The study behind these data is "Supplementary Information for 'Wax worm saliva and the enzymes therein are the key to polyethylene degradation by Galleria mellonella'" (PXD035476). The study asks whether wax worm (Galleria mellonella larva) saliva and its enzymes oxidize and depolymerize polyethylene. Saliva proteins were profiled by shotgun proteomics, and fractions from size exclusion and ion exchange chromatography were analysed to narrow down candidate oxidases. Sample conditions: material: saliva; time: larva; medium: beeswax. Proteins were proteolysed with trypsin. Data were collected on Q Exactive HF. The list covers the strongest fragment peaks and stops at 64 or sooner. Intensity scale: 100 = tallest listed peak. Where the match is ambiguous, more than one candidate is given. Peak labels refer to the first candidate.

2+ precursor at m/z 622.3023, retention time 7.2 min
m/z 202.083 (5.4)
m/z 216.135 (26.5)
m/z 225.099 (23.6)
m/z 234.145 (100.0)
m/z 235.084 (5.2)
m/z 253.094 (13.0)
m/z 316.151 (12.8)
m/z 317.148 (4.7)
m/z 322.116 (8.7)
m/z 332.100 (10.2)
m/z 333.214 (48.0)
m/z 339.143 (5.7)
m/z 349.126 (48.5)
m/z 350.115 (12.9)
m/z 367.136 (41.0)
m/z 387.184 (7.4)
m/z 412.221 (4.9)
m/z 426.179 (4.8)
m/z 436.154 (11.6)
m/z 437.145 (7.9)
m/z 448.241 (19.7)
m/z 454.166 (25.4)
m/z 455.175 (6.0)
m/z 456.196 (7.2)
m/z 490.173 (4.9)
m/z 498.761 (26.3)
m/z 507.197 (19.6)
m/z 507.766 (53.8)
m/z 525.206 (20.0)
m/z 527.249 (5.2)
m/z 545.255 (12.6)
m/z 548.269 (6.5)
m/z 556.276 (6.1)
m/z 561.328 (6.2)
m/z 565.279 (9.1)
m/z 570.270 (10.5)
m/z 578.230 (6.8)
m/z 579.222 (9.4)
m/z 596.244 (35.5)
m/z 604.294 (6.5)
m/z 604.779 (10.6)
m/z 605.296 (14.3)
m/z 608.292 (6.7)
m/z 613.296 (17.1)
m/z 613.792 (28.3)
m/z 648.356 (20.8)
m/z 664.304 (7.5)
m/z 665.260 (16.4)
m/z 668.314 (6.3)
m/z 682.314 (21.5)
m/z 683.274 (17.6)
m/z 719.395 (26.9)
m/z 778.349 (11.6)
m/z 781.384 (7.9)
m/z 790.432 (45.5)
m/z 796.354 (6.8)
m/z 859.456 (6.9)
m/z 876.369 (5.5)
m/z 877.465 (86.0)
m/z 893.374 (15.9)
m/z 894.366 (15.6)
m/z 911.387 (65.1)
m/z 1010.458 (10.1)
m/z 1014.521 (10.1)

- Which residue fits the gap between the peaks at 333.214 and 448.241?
  The peaks are 115.027 apart, matching aspartate (D) with residue mass 115.027.

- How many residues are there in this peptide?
  Residue count: 12.

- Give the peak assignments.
  234.145 y2
333.214 y3
448.241 y4
561.328 y5
648.356 y6
719.395 y7
790.432 y8
877.465 y9
1014.521 y10
507.766 y10^2+
565.279 y11^2+
367.136 b3
454.166 b4
525.206 b5
596.244 b6
683.274 b7
796.354 b8
911.387 b9
456.196 b9^2+
1010.458 b10
216.135 y2-18
859.456 y9-18
498.761 y10-18^2+
556.276 y11-18^2+
349.126 b3-18
436.154 b4-18
437.145 b4-17
507.197 b5-18
578.230 b6-18
579.222 b6-17
665.260 b7-18
778.349 b8-18
893.374 b9-18
894.366 b9-17
202.083 a2
339.143 a3
613.296 precursor-18^2+
613.792 precursor-17^2+
225.099 internal-HS
253.094 internal-DH
316.151 internal-SLD
317.148 internal-SAAS

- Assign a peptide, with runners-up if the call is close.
    NDHSAASLDVSK: 99%